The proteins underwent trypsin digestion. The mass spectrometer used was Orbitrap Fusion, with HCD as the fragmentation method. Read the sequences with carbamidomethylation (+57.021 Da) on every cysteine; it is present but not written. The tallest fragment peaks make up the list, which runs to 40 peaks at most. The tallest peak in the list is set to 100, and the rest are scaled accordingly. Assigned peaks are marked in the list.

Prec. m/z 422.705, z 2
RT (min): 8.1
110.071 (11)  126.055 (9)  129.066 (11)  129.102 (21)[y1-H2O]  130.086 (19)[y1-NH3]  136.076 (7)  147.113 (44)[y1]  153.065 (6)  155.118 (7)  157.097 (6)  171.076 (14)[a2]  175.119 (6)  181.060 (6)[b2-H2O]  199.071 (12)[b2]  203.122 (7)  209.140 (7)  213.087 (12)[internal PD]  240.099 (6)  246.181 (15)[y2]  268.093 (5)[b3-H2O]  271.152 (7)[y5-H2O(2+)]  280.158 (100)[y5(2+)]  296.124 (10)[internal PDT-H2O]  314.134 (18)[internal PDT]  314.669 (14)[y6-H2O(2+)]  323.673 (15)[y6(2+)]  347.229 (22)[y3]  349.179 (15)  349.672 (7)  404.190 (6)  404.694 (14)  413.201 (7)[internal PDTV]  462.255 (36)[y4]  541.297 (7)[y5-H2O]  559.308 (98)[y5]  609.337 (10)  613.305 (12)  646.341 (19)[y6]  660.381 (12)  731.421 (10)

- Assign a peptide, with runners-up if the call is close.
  {"[-17.0265]-QSSPDTVK": 0.99}

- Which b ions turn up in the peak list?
  b2.

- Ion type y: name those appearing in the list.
  y1, y2, y3, y4, y5 and y6.